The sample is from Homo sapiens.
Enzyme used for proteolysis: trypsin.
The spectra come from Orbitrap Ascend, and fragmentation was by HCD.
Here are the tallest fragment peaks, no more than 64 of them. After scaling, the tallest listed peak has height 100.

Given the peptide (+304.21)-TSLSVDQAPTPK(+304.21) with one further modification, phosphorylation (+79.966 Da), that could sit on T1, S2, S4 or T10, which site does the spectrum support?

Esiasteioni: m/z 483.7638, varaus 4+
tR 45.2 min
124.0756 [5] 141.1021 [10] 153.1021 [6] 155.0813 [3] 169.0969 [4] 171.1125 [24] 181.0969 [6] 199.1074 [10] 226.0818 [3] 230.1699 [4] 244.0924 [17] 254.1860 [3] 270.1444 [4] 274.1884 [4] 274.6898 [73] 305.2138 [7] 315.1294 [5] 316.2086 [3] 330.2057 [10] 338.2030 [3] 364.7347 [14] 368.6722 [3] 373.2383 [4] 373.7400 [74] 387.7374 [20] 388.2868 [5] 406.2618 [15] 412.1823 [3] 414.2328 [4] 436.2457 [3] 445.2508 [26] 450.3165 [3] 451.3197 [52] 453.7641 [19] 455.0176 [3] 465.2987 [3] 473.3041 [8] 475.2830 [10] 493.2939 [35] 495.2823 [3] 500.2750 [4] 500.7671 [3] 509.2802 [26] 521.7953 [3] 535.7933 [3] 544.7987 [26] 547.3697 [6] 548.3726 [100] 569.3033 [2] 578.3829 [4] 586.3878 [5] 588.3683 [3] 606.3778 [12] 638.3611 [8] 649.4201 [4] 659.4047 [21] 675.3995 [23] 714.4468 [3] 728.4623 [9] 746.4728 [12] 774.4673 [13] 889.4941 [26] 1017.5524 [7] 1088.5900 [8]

S4 accounts for b2 at 493.2939 and b3 at 606.3778, which S2 cannot do. S4 accounts for b1 at 406.2618, b2 at 493.2939 and b3 at 606.3778, which T1 cannot do. It is S4, and not T10, that fits y4^2 at 373.7400, y3 at 649.4201 and y4 at 746.4728. Position of the modification: S4. Written out: (+304.21)-TSLS(+79.97)VDQAPTPK(+304.21).

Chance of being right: 0.99
Ions assigned:
int AP-28 141.1021
int AP 169.0969
int PT-28 171.1125
int PT-18 181.0969
int PT 199.1074
int DQ 244.0924
int APT 270.1444
y2^2 274.6898
whole tag 305.2138
int DQA 315.1294
y3-18^2 316.2086
y4-18^2 364.7347
y4^2 373.7400
b1 406.2618
int DQAP 412.1823
y1 451.3197
a2 465.2987
b2-18 475.2830
b2 493.2939
y7-18^2 521.7953
y2 548.3726
a3 578.3829
b3-18 588.3683
b3 606.3778
y3 649.4201
b4-98 675.3995
y4-18 728.4623
y4 746.4728
b5-98 774.4673
b6-98 889.4941
b7-98 1017.5524
b8-98 1088.5900